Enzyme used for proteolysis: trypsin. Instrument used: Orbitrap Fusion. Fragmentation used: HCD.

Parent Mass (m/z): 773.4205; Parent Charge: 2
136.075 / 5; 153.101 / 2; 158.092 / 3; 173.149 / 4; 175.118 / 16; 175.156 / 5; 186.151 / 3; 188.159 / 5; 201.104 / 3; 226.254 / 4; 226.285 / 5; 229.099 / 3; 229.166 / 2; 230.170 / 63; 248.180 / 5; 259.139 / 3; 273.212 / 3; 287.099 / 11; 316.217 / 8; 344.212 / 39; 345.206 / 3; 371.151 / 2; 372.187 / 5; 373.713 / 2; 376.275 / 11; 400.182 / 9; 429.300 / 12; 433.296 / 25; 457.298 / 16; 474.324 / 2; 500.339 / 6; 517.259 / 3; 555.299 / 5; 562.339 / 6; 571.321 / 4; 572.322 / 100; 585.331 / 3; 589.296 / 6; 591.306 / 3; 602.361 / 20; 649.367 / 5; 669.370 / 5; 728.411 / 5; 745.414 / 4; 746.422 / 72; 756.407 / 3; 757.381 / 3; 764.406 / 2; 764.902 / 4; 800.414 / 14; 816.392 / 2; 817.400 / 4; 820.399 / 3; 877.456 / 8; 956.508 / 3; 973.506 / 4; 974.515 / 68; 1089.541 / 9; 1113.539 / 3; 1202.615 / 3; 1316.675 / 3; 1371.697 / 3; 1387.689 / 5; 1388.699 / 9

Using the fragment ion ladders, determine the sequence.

With a charge of 2+, the precursor at m/z 773.4205 amounts to 1544.826 Da as a neutral molecule.

y series, C-terminal end first, starting from the mass of water plus a proton (19.018):
y1 376.275: +357.257 = K(+229.16)
y2 433.296: +57.021 = G
y3 562.339: +129.043 = E
y4 649.367: +87.028 = S
y5 746.422: +97.055 = P
y6 877.456: +131.034 = M
y7 974.515: +97.059 = P
y8 1089.541: +115.026 = D
y9 1202.615: +113.074 = L/I
Step from the final y ion to the whole peptide (MH+): 343.22 = N with the terminal +229.16

b fragments, read from the N-terminus, starting with one proton (1.007):
b1 344.212: +343.205 = N with the terminal +229.16
b2 457.298: +113.086 = L/I
b3 572.322: +115.024 = D
b4 669.370: +97.048 = P
b5 800.414: +131.044 = M
b(n) 1113.539: +313.125 = an open gap
The last b ion falls 414.28 short of MH+ minus water, which corresponds to possibly G + K(+229.16) (order not shown)

The match is the peptide (tmt)-NLDPMPSEGK(tmt). Its calculated mass is 1544.827 Da. The ladders do not distinguish L from I.

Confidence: high
Peaks accounted for:
| m/z | ion |
|---|---|
| 376.275 | y(1) |
| 433.296 | y(2) |
| 562.339 | y(3) |
| 649.367 | y(4) |
| 746.422 | y(5) |
| 373.713 | y(5)++ |
| 877.456 | y(6) |
| 974.515 | y(7) |
| 1089.541 | y(8) |
| 1202.615 | y(9) |
| 344.212 | b(1) |
| 457.298 | b(2) |
| 572.322 | b(3) |
| 669.370 | b(4) |
| 800.414 | b(5) |
| 1113.539 | b(8) |
| 728.411 | y(5)-H2O |
| 956.508 | y(7)-H2O |
| 555.299 | b(3)-NH3 |
| 316.217 | a(1) |
| 429.300 | a(2) |
| 764.406 | precursor-H2O++ |
| 764.902 | precursor-NH3++ |
| 201.104 | int(PM-CO) |
| 229.099 | int(PM) |
| 230.170 | cleaved tag |